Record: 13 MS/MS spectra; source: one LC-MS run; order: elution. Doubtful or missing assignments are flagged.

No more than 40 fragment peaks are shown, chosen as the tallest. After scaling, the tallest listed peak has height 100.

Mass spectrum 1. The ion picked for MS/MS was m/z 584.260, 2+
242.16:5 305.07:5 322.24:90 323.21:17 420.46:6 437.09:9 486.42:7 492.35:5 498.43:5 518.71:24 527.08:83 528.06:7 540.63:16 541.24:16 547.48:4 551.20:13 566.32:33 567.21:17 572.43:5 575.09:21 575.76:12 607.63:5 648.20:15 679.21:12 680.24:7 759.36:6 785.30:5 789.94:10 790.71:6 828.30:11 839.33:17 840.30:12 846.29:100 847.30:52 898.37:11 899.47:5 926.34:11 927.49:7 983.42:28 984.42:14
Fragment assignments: y2+ 322.24; y3+ 437.09; y4+ 566.32; y5+ 679.21; y6+ 839.33; y7+ 926.34; y8+ 983.42; y8++ 492.35; y9++ 541.24; b3+ 242.16; b8+ 846.29; y2-NH3+ 305.07; b8-H2O+ 828.30; precursor-H2O++ 575.09; y4+ M+1 567.21; y5+ M+1 680.24; y6+ M+1 840.30; b8+ M+1 847.30; y7+ M+1 927.49; y8+ M+1 984.42
Interpretation: SPGSC(cam)LEDFR [0.99]
PTMs: carbamidomethylation on C5; Elemental formula: C48H74N14O18S; Bond coverage: 8 of 9

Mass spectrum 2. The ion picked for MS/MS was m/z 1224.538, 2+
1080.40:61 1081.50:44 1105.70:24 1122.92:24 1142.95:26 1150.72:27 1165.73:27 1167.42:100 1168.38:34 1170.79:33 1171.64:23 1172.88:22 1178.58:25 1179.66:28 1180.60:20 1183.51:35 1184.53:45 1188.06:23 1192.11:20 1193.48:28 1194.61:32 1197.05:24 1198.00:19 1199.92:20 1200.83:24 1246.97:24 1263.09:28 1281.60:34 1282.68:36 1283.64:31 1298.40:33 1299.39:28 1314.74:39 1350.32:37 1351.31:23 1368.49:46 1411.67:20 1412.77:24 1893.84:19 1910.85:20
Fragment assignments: y9+ 1080.40; y10+ 1167.42; y11+ 1298.40; y12+ 1411.67; y22++ 1105.70; b14+ 1281.60; b15+ 1368.49; y9+ M+1 1081.50; y10+ M+1 1168.38; y11+ M+1 1299.39
Interpretation: HTGAGDQGGGQALMSPGSC(cam)LEDFR [0.60]; alternatively other [0.40]

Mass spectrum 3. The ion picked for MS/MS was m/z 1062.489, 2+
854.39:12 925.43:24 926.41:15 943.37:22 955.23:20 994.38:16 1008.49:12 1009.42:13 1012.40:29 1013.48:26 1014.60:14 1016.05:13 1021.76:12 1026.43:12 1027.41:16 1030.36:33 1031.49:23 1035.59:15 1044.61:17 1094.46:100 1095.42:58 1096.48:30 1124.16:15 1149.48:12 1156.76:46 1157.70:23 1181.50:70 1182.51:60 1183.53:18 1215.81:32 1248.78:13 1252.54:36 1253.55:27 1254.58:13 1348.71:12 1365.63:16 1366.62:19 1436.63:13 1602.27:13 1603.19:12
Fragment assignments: y9+ 1094.46; y10+ 1181.50; y11+ 1252.54; y12+ 1365.63; y13+ 1436.63; b11+ 943.37; b12+ 1030.36; b10-H2O+ 854.39; b11-H2O+ 925.43; b12-H2O+ 1012.40; b12+ M+1 1031.49; y9+ M+1 1095.42; y10+ M+1 1182.51
Interpretation: AGSEGTGQALASPGSC(cam)LEEFR [0.90]
PTMs: carbamidomethylation on C16; Elemental formula: C87H138N26O34S; Bond coverage: 5 of 20; Species: Homo sapiens

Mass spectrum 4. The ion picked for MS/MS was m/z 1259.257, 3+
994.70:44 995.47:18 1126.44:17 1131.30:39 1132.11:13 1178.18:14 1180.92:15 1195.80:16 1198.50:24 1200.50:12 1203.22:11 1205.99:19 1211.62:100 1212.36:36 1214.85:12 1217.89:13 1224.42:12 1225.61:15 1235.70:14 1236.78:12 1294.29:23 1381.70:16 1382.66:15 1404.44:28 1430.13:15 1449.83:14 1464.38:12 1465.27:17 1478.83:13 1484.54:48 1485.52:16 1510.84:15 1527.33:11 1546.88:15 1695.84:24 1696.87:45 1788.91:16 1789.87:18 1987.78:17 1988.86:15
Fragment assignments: y11+ 1126.44; y14+ 1381.70; y19+ 1987.78; y19++ 994.70; y24++ 1205.99; y28++ 1404.44; y34++ 1695.84; y34+++ 1131.30; y37+++ 1211.62; b20+ 1788.91; b25++ 1198.50; y15+ or y30++ 1510.84; y14+ M+1 1382.66; b20+ M+1 1789.87; y19+ M+1 1988.86
Interpretation: GSP(ox)GAP(ox)GEAGRP(ox)GLP(ox)GPVGLP(ox)GFC(cam)EP(ox)AAC(cam)LGASAYASAR [0.35]; alternatively other [0.65]

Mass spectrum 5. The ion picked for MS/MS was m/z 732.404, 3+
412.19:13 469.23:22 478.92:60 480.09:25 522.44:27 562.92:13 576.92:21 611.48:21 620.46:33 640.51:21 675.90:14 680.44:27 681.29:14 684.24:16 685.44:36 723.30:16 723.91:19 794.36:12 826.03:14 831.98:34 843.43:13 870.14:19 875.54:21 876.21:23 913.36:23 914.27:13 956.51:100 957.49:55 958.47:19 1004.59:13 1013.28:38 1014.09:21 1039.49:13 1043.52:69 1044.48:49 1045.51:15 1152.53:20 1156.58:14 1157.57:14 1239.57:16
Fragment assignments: y8+ 843.43; y9+ 956.51; y9++ 478.92; y10+ 1043.52; y10++ 522.44; y11+ 1156.58; y20++ 1013.28; y20+++ 675.90; b5+ 469.23; b11+ 1039.49; b12+ 1152.53; b12++ 576.92; b13+ 1239.57; b13++ 620.46; y9+ M+1 957.49; y10+ M+1 1044.48
Interpretation: GP(ox)P(ox)GKP(ox)GLSSLLSP(ox)GDINLLAK [0.40]; alternatively other [0.60]

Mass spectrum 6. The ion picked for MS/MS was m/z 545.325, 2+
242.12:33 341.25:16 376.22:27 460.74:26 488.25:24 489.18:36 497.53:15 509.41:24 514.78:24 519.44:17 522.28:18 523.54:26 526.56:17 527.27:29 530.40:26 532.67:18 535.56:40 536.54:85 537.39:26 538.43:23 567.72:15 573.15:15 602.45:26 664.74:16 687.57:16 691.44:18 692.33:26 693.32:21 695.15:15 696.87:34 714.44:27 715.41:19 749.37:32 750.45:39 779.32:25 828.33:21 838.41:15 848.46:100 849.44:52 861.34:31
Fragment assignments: y4+ 376.22; y5+ 489.18; y6+ 602.45; y7+ 749.37; y8+ 848.46; b2+ 242.12; b3+ 341.25; b4+ 488.25; b6+ 714.44; b8+ 828.33; precursor-H2O++ 536.54; y8+ M+1 849.44
Interpretation: IQVFLLGGSR [0.99]
PTMs: none; Elemental formula: C50H84N14O13; Bond coverage: 6 of 9; Species: Homo sapiens

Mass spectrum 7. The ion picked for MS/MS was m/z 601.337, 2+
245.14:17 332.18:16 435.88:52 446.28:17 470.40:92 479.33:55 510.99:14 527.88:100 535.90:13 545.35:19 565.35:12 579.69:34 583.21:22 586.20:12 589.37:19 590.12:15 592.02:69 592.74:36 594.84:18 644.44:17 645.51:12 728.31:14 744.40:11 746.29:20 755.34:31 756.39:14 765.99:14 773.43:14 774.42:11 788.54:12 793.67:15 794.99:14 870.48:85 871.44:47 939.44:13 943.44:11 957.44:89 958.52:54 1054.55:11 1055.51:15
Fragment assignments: y3+ 446.28; y4+ 545.35; y5+ 644.44; y6+ 773.43; y7+ 870.48; y7++ 435.88; y8+ 957.44; y8++ 479.33; y9+ 1054.55; y9++ 527.88; b2+ 245.14; b3+ 332.18; b9+ 1055.51; precursor-H2O++ 592.02; y7+ M+1 871.44; y8+ M+1 958.52
Interpretation: FPSPEVVWLK [0.99]
PTMs: none; Elemental formula: C60H88N12O14; Bond coverage: 8 of 9; Species: Homo sapiens

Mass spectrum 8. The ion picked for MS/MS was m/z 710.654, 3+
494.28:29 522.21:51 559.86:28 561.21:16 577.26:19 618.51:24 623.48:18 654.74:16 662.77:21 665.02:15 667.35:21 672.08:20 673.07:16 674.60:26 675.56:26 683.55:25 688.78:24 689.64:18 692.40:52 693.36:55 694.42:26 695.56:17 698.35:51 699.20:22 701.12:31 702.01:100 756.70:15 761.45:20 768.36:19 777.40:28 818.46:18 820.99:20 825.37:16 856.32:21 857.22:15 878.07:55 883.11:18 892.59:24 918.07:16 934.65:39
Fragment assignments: y5+ 577.26; y9++ 522.21; y13++ 692.40; y15++ 820.99; y16++ 878.07; y17++ 934.65; b13++ 702.01; b14++ 777.40; b16++ 892.59
Interpretation: DFLNQEGADPDSIEMVATR, carrying a sodium ion in place of a proton (+21.982 Da) at an undetermined site [0.40]; alternatively other [0.60]

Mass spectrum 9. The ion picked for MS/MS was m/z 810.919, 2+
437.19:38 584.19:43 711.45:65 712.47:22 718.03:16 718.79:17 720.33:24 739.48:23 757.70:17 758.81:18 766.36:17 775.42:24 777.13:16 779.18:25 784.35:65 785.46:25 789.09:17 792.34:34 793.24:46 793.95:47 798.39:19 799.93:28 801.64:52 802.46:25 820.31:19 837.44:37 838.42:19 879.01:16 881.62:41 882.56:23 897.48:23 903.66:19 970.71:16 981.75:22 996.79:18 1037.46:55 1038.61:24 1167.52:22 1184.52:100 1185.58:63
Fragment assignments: y4+ 437.19; y5+ 584.19; y7+ 784.35; y8+ 897.48; b8+ 837.44; b10+ 1037.46; b11+ 1184.52; y7-H2O+ 766.36; b8-NH3+ 820.31; b11-NH3+ 1167.52; precursor-H2O++ 801.64; y7+ M+1 785.46; b8+ M+1 838.42; b10+ M+1 1038.61; b11+ M+1 1185.58
Interpretation: LDGNPINLSLFPSAY [0.90]
PTMs: none; Elemental formula: C75H113N17O23; Bond coverage: 4 of 14; Species: Homo sapiens

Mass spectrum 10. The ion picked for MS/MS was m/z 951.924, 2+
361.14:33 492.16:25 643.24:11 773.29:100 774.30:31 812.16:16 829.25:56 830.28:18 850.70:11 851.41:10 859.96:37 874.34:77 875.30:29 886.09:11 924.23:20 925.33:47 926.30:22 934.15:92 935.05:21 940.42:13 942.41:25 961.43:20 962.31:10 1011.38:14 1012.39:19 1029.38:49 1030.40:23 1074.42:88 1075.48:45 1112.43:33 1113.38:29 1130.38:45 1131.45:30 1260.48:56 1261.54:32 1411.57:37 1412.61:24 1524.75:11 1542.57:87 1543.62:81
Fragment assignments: y3+ 361.14; y4+ 492.16; y7+ 773.29; y8+ 874.34; y9+ 961.43; y10+ 1074.42; y11+ 1260.48; b5+ 643.24; b6+ 829.25; b7+ 942.41; b8+ 1029.38; b9+ 1130.38; b12+ 1411.57; b13+ 1542.57; b6-NH3+ 812.16; b7-H2O+ 924.23; b7-NH3+ 925.33; b8-H2O+ 1011.38; b8-NH3+ 1012.39; b9-H2O+ 1112.43; b13-H2O+ 1524.75; y7+ M+1 774.30; b6+ M+1 830.28; y8+ M+1 875.30; b7-NH3+ M+1 926.30; y9+ M+1 962.31; b8+ M+1 1030.40; y10+ M+1 1075.48; b9+ M+1 1131.45; y11+ M+1 1261.54; b12+ M+1 1412.61; b13+ M+1 1543.62
Interpretation: NDYSYWLSTPALMPMN [0.90]
PTMs: none; Elemental formula: C86H123N19O26S2; Bond coverage: 7 of 15; Species: Homo sapiens

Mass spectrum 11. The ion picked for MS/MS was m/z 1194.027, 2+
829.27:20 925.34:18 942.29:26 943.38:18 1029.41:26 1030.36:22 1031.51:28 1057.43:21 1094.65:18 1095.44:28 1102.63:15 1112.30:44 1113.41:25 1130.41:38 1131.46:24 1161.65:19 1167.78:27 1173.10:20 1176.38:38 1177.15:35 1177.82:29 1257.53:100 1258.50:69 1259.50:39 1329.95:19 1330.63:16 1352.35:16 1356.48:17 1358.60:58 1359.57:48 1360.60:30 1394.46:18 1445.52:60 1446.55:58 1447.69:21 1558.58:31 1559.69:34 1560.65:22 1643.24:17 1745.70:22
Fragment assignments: y9+ 1031.51; y11+ 1257.53; y12+ 1358.60; y13+ 1445.52; y14+ 1558.58; b6+ 829.27; b7+ 942.29; b8+ 1029.41; b9+ 1130.41; b11+ 1356.48; b7-NH3+ 925.34; b7+ M+1 943.38; b8+ M+1 1030.36; b9+ M+1 1131.46; y11+ M+1 1258.50; y12+ M+1 1359.57; y13+ M+1 1446.55; y14+ M+1 1559.69
Interpretation: NDYSYWLSTPEPMPMSMQPL [0.90]
PTMs: none; Elemental formula: C107H155N23O33S3; Bond coverage: 5 of 19; Species: Homo sapiens

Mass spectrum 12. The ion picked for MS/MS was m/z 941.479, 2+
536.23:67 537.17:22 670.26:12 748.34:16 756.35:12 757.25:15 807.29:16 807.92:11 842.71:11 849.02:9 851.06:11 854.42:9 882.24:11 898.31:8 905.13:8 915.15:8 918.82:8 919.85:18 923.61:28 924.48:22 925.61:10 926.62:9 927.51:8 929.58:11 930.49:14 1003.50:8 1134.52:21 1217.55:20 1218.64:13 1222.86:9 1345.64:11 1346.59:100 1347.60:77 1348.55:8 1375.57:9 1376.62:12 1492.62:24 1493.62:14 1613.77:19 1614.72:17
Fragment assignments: y5+ 536.23; y10+ 1134.52; y12+ 1345.64; y13+ 1492.62; b6+ 748.34; b10+ 1217.55; b11+ 1346.59; b14+ 1613.77; b10+ M+1 1218.64; b11+ M+1 1347.60; y13+ M+1 1493.62; b14+ M+1 1614.72
Interpretation: YLIFPNPVC(cam)LEPGISY [0.90]
PTMs: carbamidomethylation on C9; Elemental formula: C90H132N18O24S; Bond coverage: 6 of 15; Species: Homo sapiens

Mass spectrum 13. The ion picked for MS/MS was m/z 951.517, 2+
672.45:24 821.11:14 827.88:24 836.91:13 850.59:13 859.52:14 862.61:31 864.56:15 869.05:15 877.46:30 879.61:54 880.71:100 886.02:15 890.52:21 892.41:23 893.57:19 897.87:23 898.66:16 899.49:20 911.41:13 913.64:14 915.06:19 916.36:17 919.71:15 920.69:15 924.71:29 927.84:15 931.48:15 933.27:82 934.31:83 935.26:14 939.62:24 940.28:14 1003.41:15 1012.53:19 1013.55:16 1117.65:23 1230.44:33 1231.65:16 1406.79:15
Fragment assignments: y7+ 672.45; y9+ 899.49; y10+ 1012.53; b9+ 890.52; b10+ 1003.41; b11+ 1117.65; b12+ 1230.44
Interpretation: VDDGVASFVLNLPSGVTVL [0.60]; alternatively other [0.40]

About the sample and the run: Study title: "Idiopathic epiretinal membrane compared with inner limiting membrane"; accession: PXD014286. The sample is from Homo sapiens. Digestion protease: trypsin. Fragmentation was carried out by CID, with Orbitrap Fusion as the instrument. The fragment scans are low resolution (about ±0.5 m/z).